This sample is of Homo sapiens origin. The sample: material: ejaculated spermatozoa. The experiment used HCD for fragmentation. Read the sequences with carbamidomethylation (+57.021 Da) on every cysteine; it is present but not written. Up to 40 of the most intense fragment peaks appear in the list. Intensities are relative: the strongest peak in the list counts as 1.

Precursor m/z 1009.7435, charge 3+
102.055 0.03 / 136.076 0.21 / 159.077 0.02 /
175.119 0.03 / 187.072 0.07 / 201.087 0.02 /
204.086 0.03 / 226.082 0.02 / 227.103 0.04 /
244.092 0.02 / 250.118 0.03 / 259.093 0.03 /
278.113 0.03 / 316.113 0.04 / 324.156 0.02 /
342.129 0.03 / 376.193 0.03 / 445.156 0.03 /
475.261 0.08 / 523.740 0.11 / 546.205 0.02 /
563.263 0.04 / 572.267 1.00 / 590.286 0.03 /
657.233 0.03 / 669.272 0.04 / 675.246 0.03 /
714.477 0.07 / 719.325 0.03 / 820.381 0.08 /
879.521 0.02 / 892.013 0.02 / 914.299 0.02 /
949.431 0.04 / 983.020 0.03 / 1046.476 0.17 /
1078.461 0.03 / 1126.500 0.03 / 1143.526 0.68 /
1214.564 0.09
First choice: GEEETENN(+0.98)DSETAENYAPPETEDVSNR
ID confidence: 35%
Could also be: GEEETENNDSETAEN(+0.98)YAPPETEDVSNR (confidence 30%); GEEETEN(+0.98)NDSETAENYAPPETEDVSNR (confidence 25%); GEEETENNDSETAENYAPPETEDVSNR isolated at M+1 (confidence 5%)
Taxon: Homo sapiens
Interpreted peaks under the best match:
102.055 → immonium E
136.076 → immonium Y
159.077 → a2
175.119 → y1
187.072 → b2
201.087 → internal-AE
226.082 → internal-EN-18
227.103 → internal-PE
244.092 → internal-EN
250.118 → internal-NY-28
259.093 → internal-EE
278.113 → internal-NY
316.113 → b3
324.156 → internal-PPE
376.193 → y3
445.156 → b4
475.261 → y4
523.740 → y9(2+)
546.205 → b5
563.263 → y10-18(2+)
572.267 → y10(2+)
590.286 → y5
657.233 → b6-18
669.272 → internal-PPETED
675.246 → b6
719.325 → y6
820.381 → y7
949.431 → y8
1046.476 → y9
1126.500 → y10-17
1143.526 → y10
1214.564 → y11